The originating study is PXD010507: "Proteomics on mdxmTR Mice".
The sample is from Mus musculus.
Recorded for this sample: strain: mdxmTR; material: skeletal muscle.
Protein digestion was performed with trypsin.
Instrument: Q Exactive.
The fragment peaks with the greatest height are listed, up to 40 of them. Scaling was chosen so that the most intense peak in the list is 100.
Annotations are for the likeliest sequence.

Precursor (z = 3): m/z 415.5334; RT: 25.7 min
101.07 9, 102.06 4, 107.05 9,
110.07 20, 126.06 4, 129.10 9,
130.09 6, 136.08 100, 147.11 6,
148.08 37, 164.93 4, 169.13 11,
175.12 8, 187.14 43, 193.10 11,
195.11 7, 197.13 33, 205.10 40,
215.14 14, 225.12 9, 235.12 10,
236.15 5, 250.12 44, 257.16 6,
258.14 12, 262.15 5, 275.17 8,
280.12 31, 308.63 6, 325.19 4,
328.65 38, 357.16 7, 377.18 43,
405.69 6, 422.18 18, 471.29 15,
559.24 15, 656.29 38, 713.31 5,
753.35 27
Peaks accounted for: no assignments
Proposed peptide: not identified
Observed mass: 1243.578 Da